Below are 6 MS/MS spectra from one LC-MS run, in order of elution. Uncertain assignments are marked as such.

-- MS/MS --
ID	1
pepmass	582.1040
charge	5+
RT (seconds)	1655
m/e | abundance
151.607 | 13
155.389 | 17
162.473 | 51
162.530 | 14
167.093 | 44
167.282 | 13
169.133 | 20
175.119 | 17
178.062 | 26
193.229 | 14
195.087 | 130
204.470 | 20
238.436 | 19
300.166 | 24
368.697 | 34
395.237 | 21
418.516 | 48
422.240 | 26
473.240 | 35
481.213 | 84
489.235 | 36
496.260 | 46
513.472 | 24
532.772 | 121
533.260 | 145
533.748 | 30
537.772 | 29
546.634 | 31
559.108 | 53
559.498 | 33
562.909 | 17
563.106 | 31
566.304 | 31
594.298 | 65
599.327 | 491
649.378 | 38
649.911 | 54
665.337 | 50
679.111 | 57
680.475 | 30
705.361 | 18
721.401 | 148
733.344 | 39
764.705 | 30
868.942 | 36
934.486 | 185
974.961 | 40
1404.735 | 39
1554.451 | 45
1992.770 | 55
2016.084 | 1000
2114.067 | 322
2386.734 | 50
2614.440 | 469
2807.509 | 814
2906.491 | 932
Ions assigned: y1 +R = 175.119, y5 = 599.327, y5^2+ = 300.166, y6^2+ +H = 368.697, y8 +PT = 934.486, y13^2+ = 733.344, y13^3+ = 489.235, y19 = 2114.067, y19^3+ = 705.361, b2 +GH = 195.087, b5 +SAQ = 481.213, b6 +I = 594.298, b7 +A = 665.337, b14^2+ = 721.401, y10-98^2+ = 537.772, y19-98 = 2016.084, y25-98 = 2614.440, a2 = 167.093, a6 = 566.304, parent = 2906.491, internal QPPV = 422.240, internal PIRPGQ = 649.378
Leading candidate: GHSAQIAKPIRPGQPPVAS[+79.9663]PTHPNVNR 0.90
Elemental formula: C123H201N42O38P
Explained intensity: 67%
Backbone bonds with an ion: 10 of 26
Precursor neutral mass: 2905.484 Da

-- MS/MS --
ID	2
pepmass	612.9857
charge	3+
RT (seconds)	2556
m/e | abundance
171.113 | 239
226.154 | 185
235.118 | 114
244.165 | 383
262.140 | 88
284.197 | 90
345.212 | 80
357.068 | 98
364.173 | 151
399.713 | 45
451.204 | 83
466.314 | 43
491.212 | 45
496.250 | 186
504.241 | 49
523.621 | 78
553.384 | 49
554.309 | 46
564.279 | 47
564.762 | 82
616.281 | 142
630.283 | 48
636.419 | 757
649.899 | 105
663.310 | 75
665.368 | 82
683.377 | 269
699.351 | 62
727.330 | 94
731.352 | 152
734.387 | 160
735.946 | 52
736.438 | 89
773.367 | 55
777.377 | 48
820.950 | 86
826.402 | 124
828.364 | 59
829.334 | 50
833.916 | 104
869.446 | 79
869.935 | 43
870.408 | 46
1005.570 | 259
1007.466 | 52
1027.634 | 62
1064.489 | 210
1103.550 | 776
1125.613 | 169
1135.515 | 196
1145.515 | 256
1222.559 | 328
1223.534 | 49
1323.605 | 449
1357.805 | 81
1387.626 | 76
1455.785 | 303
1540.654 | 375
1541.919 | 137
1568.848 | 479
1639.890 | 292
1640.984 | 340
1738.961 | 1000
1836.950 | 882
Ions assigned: y2 +PK = 244.165, y3 +T = 345.212, y10 = 1103.550, y13^2+ +IRT[+79.9663] = 777.377, y14^2+ +I = 833.916, y15^2+ +A = 869.446, b2 +VA = 171.113, b3 +I = 284.197, b5 +IR = 553.384, b6 +T[+79.9663] = 734.387, y2-18 = 226.154, y7-98 = 683.377, y10-98 = 1005.570, y13-98 = 1455.785, y14-98 = 1568.848, y15-98 = 1639.890, b6-98 = 636.419, b10-98 = 1125.613, internal IRT[+79.9663] = 451.204
Leading candidate: VAIIRT[+79.9663]PPKS[+79.9663]PATTPK 0.90 or VAIIRT[+79.9663]PPKSPAT[+79.9663]TPK 0.05
Elemental formula: C76H135N21O27P2
Explained intensity: 41%
Backbone bonds with an ion: 7 of 15
Precursor neutral mass: 1835.935 Da

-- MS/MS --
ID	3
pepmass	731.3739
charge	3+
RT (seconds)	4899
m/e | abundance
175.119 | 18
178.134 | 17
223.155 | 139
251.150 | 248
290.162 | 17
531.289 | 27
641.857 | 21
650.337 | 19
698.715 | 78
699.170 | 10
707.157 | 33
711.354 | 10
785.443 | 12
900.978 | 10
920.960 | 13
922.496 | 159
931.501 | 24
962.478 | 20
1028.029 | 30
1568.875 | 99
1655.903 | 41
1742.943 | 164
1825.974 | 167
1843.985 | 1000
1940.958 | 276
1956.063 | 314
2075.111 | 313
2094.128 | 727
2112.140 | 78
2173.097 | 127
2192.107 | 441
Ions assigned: y1 +R = 175.119, y5 = 531.289, y17^2+ = 920.960, y19^2+ +LT = 1028.029, b2 +HL = 251.150, y15-98 = 1568.875, y16-98 = 1655.903, y17-98 = 1742.943, y18-98 = 1843.985, y18-98^2+ = 922.496, y18-18^2+ = 962.478, a2 = 223.155, parent-98^3+ = 698.715, parent = 2192.107
Leading candidate: HLTSSPITLSTSRLS[+79.9663]LGGER 0.20 or HLTSS[+79.9663]PITLSTSRLSLGGER 0.20 or HLTSSPITLSTS[+79.9663]RLSLGGER 0.15 or HLTSSPITLS[+79.9663]TSRLSLGGER 0.10
Precursor neutral mass: 2191.100 Da

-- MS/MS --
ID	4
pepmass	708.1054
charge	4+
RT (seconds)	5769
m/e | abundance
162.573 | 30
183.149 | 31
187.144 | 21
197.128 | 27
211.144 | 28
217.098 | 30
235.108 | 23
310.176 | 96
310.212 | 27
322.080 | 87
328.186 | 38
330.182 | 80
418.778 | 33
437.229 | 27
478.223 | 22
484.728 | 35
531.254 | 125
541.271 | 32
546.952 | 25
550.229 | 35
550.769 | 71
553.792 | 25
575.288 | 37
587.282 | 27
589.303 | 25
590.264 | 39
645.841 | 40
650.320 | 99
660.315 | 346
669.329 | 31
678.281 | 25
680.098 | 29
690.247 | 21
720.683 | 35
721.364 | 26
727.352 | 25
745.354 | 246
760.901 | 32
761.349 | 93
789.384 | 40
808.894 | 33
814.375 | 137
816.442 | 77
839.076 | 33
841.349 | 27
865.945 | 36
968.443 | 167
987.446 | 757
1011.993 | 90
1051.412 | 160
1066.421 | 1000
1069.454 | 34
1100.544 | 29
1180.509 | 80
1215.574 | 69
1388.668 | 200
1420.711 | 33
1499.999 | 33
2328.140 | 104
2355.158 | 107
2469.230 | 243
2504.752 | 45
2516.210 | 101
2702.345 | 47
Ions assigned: y2 +YK = 310.176, y4 +HQ = 575.288, y6 +GE = 761.349, y8 +PE = 987.446, y9 +L = 1100.544, y9^2+ = 550.769, y10 +D = 1215.574, y12^2+ +II = 721.364, b2 +IP = 211.144, b12 = 1388.668, b11-18^2+ = 650.320, b12-98^2+ = 645.841, b15-98^2+ = 816.442, a2 = 183.149, internal PEGEHQ = 678.281
Leading candidate: IPLS[+79.9663]KSHNNFVAIIDLPEGEHQYK 0.45 or IPLSKS[+79.9663]HNNFVAIIDLPEGEHQYK 0.45
Precursor neutral mass: 2828.392 Da

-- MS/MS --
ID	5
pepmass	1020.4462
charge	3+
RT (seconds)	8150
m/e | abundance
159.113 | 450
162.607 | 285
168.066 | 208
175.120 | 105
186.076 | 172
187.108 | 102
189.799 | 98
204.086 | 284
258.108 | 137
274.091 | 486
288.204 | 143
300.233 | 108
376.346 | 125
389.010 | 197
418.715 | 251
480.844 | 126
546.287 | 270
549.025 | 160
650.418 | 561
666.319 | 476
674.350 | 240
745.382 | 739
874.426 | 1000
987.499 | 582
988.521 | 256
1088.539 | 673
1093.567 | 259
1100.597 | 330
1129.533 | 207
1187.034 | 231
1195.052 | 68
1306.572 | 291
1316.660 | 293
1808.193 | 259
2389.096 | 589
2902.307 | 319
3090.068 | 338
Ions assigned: y1 +R = 175.120, y2 +L = 288.204, y4 +EE = 546.287, y5 +Q = 674.350, y6 +A = 745.382, y7 +E = 874.426, y8 +L = 987.499, y9 +L = 1100.597, y11 +SE = 1316.660, b2 +SV = 187.108, y19-98^2+ = 1129.533, y20-98 = 2389.096, y20-98^2+ = 1195.052, a2 = 159.113, internal QE = 258.108
Leading candidate: SVQEEMDS[+79.9663]LEEEKESELLEAQEELR 0.85 or SVQEEMDSLEEEKES[+79.9663]ELLEAQEELR 0.15
Elemental formula: C122H200N31O56PS
Explained intensity: 46%
Backbone bonds with an ion: 10 of 24
Precursor neutral mass: 3058.317 Da

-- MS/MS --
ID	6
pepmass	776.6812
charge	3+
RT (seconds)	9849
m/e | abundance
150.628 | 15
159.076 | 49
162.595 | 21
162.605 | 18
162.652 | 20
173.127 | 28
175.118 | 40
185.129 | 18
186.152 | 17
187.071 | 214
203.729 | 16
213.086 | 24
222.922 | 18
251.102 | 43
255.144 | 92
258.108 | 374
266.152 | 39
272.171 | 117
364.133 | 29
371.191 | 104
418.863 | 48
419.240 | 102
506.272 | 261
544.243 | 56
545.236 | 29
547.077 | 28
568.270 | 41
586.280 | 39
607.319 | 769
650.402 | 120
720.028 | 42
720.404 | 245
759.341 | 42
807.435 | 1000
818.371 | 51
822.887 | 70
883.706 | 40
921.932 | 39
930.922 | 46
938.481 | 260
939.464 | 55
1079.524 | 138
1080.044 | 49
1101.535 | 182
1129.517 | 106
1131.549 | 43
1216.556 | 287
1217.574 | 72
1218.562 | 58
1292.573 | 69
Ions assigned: y1 +R = 175.118, y2 +P = 272.171, y3 +F = 419.240, y4 +S = 506.272, y5 +T = 607.319, y6 +I = 720.404, y7 +S = 807.435, y8 +M = 938.481, y9 +Y = 1101.535, y10 +D = 1216.556, b2 +DP = 213.086, y2-17 = 255.144, b9-98 = 818.371, b12-98 = 1129.517, internal AL = 185.129
Leading candidate: DPALSGAHS[+79.9663]PVDYMSITSFPR 0.55 or DPALS[+79.9663]GAHSPVDYMSITSFPR 0.40
Precursor neutral mass: 2327.022 Da

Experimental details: The sample material stems from Carassius carassius. Sample conditions: material: brain; extract: phosphopeptides (TiO2 enrichment). Protein cleavage by trypsin. Instrument of acquisition: Q Exactive.